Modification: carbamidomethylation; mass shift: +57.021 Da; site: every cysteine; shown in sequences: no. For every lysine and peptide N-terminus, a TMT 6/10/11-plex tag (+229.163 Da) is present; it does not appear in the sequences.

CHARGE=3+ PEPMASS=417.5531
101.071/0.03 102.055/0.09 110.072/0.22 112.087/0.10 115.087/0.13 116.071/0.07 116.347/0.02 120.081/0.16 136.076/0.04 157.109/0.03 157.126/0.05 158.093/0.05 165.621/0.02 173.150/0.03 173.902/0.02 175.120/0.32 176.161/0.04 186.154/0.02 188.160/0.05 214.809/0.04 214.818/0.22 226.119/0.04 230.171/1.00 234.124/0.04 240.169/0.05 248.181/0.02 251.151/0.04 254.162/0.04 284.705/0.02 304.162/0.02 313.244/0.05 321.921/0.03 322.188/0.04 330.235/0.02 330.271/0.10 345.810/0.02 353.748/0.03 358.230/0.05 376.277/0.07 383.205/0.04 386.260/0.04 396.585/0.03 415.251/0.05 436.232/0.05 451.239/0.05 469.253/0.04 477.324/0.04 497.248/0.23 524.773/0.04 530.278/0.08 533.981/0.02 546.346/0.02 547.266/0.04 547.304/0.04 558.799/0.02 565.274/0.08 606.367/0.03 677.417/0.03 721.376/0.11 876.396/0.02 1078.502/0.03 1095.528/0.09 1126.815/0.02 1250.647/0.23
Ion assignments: 175.120 [y1], 322.188 [y2], 436.232 [y3], 565.274 [y4], 721.376 [y5], 358.230 [b1], 415.251 [b2], 530.278 [b3], 157.109 [y1-18], 158.093 [y1-17], 547.266 [y4-18], 876.396 [y7-17], 330.235 [a1], 1250.647 [prec], 101.071 [immonium Q], 102.055 [immonium E], 112.087 [immonium R-17], 120.081 [immonium F], 230.171 [whole tag]
Top hit: QGDRENFR
ID confidence: almost certain, 99%
Alternatives: none found
Modifications: only the fixed ones; Monoisotopic mass: 1249.6366 Da; Error: +0.7 ppm; Bonds covered: 7 of 7; Protein's organism: Homo sapiens; Stretches of unproven order: none

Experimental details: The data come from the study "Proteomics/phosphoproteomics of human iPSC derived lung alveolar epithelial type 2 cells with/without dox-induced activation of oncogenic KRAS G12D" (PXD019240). The sample material stems from Homo sapiens. Conditions of this sample: strain: iPSC line with NKX2-1 GFP and SFTPC tdTomato reporters; material: iPSC-derived alveolar epithelial type 2 cells; genotype: doxycycline-inducible KRAS G12D in AAVS1; extract: whole proteome; tmt mix: doxycycline vs vehicle. Protein digestion was performed with trypsin. Instrument of acquisition: Q Exactive HF-X. Charge deconvolution was applied to those fragments whose charge was readable.